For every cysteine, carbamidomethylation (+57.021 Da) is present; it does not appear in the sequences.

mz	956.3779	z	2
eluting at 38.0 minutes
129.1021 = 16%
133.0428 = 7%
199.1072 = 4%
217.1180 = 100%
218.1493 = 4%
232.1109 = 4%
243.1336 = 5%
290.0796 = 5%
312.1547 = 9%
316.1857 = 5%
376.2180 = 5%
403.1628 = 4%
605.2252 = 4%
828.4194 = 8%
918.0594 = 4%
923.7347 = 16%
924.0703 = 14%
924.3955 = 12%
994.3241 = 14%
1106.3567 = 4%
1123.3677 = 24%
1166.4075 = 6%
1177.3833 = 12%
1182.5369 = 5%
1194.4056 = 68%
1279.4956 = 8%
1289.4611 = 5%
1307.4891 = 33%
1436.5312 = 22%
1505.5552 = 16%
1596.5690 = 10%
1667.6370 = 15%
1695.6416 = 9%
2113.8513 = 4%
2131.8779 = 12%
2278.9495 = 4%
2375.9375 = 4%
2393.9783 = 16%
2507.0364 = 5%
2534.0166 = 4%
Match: RCAGCCNDEALECVPT
Estimated probability: 99%
Close rivals: none
Mods: only the fixed ones
Elemental formula: C72H118N24O29S4
Error: +1.7 ppm
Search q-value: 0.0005
Neutral mass: 1910.741 Da
Order not fixed by the main ion series: R1-C5, C6-D8, P15-T16
Peaks accounted for:
* 133.0428 = imm(C(cam))
* 199.1072 = y2-H2O
* 217.1180 = y2
* 243.1336 = int(LE)
* 290.0796 = int(EC)
* 316.1857 = y3
* 403.1628 = int(LEC)
* 605.2252 = b5
* 994.3241 = b8
* 1123.3677 = b9
* 1166.4075 = a10
* 1177.3833 = b10-NH3
* 1194.4056 = b10
* 1279.4956 = a11
* 1307.4891 = b11
* 1436.5312 = b12
* 1596.5690 = b13
* 1667.6370 = a14
* 1695.6416 = b14

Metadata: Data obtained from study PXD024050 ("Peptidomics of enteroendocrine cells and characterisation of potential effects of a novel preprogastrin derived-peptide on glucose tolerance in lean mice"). Derived from Mus musculus. Which protease was used? None; the peptides were measured undigested. What were the spectra measured on? Q Exactive.